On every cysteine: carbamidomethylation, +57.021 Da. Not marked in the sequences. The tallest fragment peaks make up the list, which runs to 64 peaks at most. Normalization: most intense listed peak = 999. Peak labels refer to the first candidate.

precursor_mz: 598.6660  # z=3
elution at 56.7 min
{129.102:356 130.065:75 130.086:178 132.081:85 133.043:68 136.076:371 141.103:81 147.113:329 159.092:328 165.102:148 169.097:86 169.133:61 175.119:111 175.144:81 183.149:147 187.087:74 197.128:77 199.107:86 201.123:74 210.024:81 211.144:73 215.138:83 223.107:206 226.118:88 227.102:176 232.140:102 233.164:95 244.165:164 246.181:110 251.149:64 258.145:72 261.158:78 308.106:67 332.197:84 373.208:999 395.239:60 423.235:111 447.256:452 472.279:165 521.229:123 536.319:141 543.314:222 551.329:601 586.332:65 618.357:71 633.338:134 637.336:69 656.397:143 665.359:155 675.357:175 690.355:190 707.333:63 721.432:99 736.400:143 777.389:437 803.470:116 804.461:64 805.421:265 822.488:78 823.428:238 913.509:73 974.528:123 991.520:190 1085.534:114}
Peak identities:
* 147.11 = y1
* 373.21 = y3
* 472.28 = y4
* 543.31 = y5
* 656.40 = y6
* 803.47 = y7
* 423.24 = b4
* 536.32 = b5
* 665.36 = b6
* 736.40 = b7
* 823.43 = b8
* 991.52 = b10
* 129.10 = y1-H2O
* 130.09 = y1-NH3
* 258.15 = y2-H2O
* 169.10 = b2-H2O
* 805.42 = b8-H2O
* 395.24 = a4
* 332.20 = int AFL
Potential peptides: {"VSVHLEASPAFLAVPEK": 0.99}
Calculated mass: 1792.9723 Da
Intensity explained: 40%
Backbone bonds with an ion: 11 of 16
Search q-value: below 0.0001

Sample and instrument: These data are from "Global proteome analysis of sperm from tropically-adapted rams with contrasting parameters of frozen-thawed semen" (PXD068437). Origin (species): Ovis aries. Label-free shotgun proteomics of sperm from tropically adapted hair rams classified as high or low semen freezability based on the loss of post-thaw motility. Each ram contributed two pooled sperm samples, from odd- and even-numbered collection days, each run in technical duplicate. The aim was to find proteins linked to sperm cryotolerance. Sample conditions: strain: hair sheep. Cleavage enzyme: trypsin. Spectra from Q Exactive Plus.